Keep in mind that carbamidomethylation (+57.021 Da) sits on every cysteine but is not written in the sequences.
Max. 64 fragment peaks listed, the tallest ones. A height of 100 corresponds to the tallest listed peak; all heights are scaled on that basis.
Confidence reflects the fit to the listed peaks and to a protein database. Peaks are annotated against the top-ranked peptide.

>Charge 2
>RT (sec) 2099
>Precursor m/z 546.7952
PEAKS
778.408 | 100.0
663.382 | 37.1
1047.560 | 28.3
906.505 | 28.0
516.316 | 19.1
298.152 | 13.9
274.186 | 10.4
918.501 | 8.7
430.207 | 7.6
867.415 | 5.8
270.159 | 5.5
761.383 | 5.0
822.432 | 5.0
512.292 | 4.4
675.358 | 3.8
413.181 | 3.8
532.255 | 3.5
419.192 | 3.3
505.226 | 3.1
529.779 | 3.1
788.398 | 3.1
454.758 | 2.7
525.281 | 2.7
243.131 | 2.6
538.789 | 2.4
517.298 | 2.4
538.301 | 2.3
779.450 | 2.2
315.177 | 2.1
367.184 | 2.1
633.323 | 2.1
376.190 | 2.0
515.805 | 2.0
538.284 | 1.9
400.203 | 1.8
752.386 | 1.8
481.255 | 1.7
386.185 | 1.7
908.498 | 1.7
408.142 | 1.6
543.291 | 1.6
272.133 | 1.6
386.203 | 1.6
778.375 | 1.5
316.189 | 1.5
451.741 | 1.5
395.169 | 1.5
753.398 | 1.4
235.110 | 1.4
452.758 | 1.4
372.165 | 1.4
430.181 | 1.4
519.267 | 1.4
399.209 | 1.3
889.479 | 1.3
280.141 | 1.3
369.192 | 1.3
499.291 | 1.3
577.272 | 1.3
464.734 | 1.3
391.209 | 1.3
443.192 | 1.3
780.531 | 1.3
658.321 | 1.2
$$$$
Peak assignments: 274.186 y2, 516.316 y4, 663.382 y5, 778.408 y6, 906.505 y7, 315.177 b2, 430.207 b3, 577.272 b4, 386.203 y3-NH3, 499.291 y4-NH3, 761.383 y6-NH3, 889.479 y7-NH3, 298.152 b2-NH3, 413.181 b3-NH3, 280.141 b4-H2O++, 538.284 parent-NH3++, 243.131 internal LE, 505.226 internal DFLE, 538.789 parent-NH3++ iso1
Rank 1: WKDFLEVR
ID confidence: firm
Lower-ranked matches: nothing close
Monoisotopic mass: 1091.5764 Da
Matched intensity: 65%
Bond coverage: 5 of 7
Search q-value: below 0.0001
Source protein: FAD-linked oxidoreductase (CCNA_01277, A0A0H3C651)
Neutral mass: 1091.576 Da
Residues whose order the peaks leave open: L5-E6, V7-R8

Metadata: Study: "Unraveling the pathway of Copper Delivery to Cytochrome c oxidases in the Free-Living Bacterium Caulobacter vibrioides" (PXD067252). Origin (species): Caulobacter vibrioides NA1000. Conditions of this sample: strain: NA1000; material: whole cells. Proteins were subjected to digestion with trypsin. Acquisition instrument: timsTOF Pro.